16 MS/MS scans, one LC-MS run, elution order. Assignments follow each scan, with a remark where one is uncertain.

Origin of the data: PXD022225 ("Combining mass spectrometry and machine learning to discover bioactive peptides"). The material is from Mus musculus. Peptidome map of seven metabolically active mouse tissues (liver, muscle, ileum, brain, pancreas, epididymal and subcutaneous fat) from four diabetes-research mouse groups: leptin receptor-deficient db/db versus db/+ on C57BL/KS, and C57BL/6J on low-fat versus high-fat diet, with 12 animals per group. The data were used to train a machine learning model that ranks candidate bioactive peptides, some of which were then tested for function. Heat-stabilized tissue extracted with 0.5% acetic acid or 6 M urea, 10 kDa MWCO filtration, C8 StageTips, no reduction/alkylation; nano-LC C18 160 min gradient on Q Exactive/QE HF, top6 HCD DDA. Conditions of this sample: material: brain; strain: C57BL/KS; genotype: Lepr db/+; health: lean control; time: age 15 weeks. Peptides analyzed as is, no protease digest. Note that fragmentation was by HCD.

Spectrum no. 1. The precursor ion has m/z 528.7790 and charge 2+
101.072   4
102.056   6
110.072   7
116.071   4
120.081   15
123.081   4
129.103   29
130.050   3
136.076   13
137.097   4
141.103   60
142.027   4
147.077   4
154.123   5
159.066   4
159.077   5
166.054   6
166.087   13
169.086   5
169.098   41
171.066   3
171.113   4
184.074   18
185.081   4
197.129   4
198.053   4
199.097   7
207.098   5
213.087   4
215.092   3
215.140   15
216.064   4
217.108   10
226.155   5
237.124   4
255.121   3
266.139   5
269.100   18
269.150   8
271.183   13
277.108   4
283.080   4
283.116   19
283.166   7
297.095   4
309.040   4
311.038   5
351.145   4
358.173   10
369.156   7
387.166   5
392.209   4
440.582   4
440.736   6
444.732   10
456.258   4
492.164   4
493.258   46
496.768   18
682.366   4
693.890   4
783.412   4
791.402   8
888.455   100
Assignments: no ion series assigned
Likeliest peptide: no confident match

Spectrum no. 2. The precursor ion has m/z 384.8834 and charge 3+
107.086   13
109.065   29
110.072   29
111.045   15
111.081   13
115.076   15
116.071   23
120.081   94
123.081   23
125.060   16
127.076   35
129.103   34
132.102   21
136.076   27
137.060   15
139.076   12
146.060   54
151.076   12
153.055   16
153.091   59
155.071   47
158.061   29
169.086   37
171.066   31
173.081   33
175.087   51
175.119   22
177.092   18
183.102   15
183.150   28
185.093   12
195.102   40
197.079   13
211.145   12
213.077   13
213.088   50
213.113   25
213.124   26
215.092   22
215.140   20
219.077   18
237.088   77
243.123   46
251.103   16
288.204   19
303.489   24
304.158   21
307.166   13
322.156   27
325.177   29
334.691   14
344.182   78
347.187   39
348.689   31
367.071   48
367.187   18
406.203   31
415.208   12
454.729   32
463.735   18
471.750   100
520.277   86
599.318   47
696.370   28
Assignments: no ion series assigned
Likeliest peptide: unassigned

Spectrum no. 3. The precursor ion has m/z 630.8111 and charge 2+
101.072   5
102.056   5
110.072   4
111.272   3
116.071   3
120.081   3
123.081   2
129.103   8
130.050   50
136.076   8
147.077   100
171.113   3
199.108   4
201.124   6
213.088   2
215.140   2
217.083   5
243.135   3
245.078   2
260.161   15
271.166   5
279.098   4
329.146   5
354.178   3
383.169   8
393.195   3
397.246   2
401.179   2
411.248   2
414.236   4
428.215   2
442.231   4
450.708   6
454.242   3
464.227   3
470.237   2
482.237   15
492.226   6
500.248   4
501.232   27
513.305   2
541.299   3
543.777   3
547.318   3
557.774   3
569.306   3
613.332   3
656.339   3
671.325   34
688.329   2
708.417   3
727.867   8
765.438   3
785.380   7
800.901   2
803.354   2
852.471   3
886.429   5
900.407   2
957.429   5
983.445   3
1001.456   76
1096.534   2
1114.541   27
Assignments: 147.08 -> y1 +Q | 260.16 -> y2 +I | 199.11 -> b2 +TP | 470.24 -> b4 +DR | 569.31 -> b5 +V | 656.34 -> b6 +S | 785.38 -> b7 +E | 393.20 -> b7^2+ | 886.43 -> b8 +T | 1001.46 -> b9 +D | 501.23 -> b9^2+ | 1114.54 -> b10 +I | 557.77 -> b10^2+ | 130.05 -> y1-NH3 | 243.14 -> y2-NH3 | 983.45 -> b9-H2O | 492.23 -> b9-H2O^2+ | 1096.53 -> b10-H2O | 171.11 -> a2 | 213.09 -> PD internal | 217.08 -> SE internal | 101.07 -> imm Q | 102.06 -> imm E
Likeliest peptide: TPDRVSETDIQ 0.99
Modified residues: none | Calculated monoisotopic mass: 1259.5994 Da | Error: +6.6 ppm | Explained intensity: 65%

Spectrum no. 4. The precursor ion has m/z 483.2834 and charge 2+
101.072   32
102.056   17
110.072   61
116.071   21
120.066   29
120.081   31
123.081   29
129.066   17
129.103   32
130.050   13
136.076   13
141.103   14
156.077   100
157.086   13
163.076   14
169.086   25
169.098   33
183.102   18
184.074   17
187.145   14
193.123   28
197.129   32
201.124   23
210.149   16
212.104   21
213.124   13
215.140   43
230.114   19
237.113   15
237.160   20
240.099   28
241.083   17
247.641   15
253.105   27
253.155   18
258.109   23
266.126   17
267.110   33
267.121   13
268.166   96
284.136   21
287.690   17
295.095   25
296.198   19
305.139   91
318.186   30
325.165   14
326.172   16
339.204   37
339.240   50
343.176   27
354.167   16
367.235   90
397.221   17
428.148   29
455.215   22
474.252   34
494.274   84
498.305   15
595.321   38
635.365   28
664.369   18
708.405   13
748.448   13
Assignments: no ion series assigned
Likeliest peptide: not identified

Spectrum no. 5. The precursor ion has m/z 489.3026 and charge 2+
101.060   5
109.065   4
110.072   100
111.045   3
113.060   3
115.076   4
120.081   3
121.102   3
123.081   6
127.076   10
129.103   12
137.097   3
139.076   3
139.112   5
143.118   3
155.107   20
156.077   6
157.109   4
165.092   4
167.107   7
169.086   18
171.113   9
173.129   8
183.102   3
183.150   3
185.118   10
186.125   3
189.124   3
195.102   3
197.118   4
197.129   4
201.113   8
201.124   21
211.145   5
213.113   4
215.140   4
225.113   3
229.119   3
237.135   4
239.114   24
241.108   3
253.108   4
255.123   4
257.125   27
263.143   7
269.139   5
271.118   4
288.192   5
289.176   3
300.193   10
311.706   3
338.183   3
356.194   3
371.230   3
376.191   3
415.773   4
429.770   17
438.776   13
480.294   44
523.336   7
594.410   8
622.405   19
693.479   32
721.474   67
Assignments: 257.13 -> y2 +HT | 356.19 -> y3 +V | 523.34 -> b5 | 622.41 -> b6 +V | 311.71 -> b6^2+ | 721.47 -> b7 +V | 429.77 -> b8^2+ +H | 239.11 -> y2-H2O | 338.18 -> y3-H2O | 237.14 -> b2-NH3 | 594.41 -> a6 | 693.48 -> a7 | 480.29 -> precursor-H2O^2+ | 143.12 -> GL-CO internal | 171.11 -> GL internal | 110.07 -> imm H
Likeliest peptide: RPGLVVVHT 0.80

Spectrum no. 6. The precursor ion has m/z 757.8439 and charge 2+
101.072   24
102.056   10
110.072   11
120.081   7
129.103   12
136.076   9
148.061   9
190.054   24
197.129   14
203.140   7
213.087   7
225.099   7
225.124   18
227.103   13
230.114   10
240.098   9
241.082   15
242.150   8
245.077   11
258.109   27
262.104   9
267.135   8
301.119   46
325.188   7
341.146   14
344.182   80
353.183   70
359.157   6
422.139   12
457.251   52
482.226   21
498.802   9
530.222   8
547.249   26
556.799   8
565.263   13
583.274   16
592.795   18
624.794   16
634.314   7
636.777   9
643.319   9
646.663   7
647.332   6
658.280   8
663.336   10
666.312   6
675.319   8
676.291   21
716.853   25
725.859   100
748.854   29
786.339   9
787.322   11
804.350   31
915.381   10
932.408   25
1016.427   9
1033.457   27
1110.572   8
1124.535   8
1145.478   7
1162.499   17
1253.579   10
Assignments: 675.32 -> y6 | 1033.46 -> y10 | 1162.50 -> y11 +E | 353.18 -> b4 | 482.23 -> b5 +E | 666.31 -> b7 +SP | 1016.43 -> y10-NH3 | 1145.48 -> y11-NH3 | 325.19 -> a4 | 102.06 -> imm E
Likeliest peptide: TGPPESPCACNRVSP 0.60

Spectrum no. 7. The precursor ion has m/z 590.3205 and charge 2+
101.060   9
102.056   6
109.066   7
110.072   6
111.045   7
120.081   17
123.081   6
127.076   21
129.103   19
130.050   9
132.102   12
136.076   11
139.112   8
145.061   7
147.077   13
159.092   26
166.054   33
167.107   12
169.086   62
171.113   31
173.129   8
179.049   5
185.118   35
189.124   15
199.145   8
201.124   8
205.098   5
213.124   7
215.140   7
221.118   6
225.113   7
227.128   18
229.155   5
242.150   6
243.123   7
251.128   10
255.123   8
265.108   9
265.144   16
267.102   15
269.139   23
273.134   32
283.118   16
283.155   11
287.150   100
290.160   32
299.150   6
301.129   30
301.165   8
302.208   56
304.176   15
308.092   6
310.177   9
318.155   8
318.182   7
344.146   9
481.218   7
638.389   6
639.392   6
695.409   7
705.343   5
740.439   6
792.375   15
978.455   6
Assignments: no ion series assigned
Likeliest peptide: none found

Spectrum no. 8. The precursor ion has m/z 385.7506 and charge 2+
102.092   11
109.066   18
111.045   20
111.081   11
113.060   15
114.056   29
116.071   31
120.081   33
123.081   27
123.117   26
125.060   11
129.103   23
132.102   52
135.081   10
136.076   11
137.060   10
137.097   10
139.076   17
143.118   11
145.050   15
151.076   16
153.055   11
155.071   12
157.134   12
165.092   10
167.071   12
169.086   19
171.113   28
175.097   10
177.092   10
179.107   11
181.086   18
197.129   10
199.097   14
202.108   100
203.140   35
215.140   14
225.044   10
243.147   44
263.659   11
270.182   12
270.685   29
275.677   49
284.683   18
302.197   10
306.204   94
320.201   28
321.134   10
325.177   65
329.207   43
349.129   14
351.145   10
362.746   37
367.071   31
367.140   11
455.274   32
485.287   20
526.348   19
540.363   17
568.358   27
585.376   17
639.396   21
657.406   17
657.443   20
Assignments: 132.10 -> y1 +L | 203.14 -> y2 +A | 657.41 -> y7 | 329.21 -> y7^2+ | 171.11 -> b2 +LG | 455.27 -> b5 +ARG | 568.36 -> b6 +I | 284.68 -> b6^2+ | 639.40 -> b7 +A | 320.20 -> b7^2+ | 275.68 -> b6-H2O^2+ | 143.12 -> a2 | 540.36 -> a6
Likeliest peptide: LGARGIAL 0.50 / LGQRLAL 0.05
Another sequence also explains some of the peaks.

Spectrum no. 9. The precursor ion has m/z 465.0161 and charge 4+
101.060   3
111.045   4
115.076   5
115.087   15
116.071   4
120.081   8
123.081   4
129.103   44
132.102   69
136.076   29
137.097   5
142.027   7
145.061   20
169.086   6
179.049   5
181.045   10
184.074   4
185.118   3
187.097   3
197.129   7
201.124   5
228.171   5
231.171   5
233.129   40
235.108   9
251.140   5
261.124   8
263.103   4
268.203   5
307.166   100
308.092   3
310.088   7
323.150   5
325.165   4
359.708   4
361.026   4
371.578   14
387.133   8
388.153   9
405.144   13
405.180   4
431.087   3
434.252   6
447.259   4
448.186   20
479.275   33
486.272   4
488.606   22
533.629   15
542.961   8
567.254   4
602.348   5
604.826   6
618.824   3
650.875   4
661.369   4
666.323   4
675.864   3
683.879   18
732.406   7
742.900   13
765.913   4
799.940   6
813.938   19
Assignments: 132.10 -> y1 +I | 231.17 -> y2 +V | 228.17 -> b2 +VK | 602.35 -> b11^2+ | 683.88 -> b12^2+ +Y | 732.41 -> b13^2+ +P | 488.61 -> b13^3+ | 813.94 -> b14^2+ +Y | 542.96 -> b14^3+ | 136.08 -> imm Y
Likeliest peptide: VKDKAGPHKEIYPYVI 0.90
Modified residues: none | Calculated monoisotopic mass: 1856.0196 Da | Error: +8.4 ppm | Explained intensity: 25%

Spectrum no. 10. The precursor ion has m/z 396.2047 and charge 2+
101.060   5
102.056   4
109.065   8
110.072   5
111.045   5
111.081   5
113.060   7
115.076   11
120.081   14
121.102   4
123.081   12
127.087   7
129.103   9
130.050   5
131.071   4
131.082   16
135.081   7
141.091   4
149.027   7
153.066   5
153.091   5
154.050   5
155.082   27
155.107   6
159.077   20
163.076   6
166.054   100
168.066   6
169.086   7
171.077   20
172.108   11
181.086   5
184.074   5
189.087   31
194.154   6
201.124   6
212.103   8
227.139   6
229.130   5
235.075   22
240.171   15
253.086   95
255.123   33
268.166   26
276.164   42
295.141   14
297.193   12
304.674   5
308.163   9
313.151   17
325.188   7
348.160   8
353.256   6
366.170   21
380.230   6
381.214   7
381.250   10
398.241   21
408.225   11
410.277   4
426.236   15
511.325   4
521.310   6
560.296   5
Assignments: no ion series assigned
Likeliest peptide: none found

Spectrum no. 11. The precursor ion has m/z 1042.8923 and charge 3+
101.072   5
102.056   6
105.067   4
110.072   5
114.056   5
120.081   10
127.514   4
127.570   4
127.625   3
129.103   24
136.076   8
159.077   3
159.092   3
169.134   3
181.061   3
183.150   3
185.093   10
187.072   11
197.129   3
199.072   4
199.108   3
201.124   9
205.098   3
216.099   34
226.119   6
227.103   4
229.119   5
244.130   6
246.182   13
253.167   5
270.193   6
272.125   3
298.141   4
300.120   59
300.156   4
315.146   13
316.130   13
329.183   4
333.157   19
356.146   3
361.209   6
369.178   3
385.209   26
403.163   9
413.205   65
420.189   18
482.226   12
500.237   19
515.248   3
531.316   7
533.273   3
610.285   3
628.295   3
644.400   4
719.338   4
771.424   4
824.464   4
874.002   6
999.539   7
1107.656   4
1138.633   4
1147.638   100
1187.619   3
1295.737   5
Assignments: no ion series assigned
Likeliest peptide: unassigned

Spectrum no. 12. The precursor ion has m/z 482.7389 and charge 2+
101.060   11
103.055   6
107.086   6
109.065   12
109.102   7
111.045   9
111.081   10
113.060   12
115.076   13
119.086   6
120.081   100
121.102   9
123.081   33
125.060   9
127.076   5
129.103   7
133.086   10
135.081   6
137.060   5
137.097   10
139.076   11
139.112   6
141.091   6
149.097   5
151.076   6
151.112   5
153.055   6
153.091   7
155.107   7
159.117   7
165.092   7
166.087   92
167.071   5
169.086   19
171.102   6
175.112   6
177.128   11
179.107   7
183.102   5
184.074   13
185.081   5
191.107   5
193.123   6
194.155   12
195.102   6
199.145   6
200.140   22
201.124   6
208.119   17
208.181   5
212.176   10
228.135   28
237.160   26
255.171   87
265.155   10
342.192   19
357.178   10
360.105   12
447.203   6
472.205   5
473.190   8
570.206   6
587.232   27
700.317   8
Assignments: 166.09 -> y1 +F | 265.16 -> y2 +V | 228.14 -> b2 +NL | 357.18 -> b3 +E | 472.21 -> b4 +D | 587.23 -> b5 +D | 700.32 -> b6 +I | 570.21 -> b5-NH3 | 200.14 -> a2 | 360.11 -> EDD internal | 473.19 -> LEDD internal | 120.08 -> imm F
Likeliest peptide: NLEDDIVF 0.95
Modified residues: none | Calculated monoisotopic mass: 963.4549 Da | Error: +8.6 ppm | Explained intensity: 37%

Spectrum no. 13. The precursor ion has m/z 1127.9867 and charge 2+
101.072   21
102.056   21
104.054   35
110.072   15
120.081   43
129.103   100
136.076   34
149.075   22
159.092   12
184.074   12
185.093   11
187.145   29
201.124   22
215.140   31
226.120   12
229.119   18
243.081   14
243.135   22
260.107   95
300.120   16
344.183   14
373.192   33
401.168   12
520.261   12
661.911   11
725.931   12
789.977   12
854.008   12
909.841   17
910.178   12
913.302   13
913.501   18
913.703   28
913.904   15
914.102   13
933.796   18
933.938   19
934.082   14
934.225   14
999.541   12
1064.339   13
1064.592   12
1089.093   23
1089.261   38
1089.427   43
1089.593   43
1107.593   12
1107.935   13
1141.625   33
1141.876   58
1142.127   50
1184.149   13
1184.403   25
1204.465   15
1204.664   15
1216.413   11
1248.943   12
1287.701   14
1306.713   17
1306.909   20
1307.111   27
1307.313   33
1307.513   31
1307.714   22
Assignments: no ion series assigned
Likeliest peptide: no reliable match

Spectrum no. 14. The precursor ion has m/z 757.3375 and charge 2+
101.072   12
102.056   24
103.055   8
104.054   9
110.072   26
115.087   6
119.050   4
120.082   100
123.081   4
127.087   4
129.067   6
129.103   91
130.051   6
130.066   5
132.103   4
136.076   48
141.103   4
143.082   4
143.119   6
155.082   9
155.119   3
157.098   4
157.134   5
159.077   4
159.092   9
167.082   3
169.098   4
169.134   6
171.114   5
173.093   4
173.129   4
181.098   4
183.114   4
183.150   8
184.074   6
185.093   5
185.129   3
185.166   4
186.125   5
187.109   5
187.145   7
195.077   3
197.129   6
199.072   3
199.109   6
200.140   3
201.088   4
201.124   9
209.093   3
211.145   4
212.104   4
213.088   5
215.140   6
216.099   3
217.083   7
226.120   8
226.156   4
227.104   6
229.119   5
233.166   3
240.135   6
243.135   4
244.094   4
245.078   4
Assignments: no ion series assigned
Likeliest peptide: no reliable match

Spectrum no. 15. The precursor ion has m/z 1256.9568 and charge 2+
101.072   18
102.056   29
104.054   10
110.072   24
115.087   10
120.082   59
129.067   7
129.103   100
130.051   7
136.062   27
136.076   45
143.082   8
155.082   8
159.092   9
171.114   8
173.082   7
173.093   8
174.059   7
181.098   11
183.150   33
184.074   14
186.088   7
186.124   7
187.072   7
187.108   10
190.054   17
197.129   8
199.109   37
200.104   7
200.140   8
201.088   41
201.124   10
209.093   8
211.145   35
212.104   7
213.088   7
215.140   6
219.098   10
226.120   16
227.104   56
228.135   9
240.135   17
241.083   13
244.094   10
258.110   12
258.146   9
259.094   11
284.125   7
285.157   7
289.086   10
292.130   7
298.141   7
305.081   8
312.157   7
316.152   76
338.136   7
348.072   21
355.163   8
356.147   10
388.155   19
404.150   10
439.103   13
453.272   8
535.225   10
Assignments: no ion series assigned
Likeliest peptide: unidentified

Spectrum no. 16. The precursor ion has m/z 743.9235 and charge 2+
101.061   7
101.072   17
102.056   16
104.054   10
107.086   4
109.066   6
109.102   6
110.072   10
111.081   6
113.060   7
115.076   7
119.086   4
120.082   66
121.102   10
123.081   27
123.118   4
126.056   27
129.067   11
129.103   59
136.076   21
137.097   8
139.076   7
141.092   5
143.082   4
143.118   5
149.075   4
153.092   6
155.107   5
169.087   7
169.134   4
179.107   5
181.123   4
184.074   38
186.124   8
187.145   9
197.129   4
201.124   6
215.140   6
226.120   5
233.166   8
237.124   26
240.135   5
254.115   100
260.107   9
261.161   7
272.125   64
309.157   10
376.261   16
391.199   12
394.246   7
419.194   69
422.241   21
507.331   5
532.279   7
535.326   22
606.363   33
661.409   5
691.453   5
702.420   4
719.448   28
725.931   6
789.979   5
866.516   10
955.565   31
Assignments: 237.12 -> y2 +FA | 955.57 -> y9 | 272.13 -> b2 +[Acetyl]-TQ | 419.19 -> b3 +F | 532.28 -> b4 +L | 254.12 -> b2-H2O | 391.20 -> a3 | 309.16 -> PPN internal | 422.24 -> LPPN internal | 535.33 -> PPNLL internal | 606.36 -> PPNLLA internal | 101.07 -> imm Q | 120.08 -> imm F
Likeliest peptide: [Acetyl]-TQFLPPNLLALFA 0.70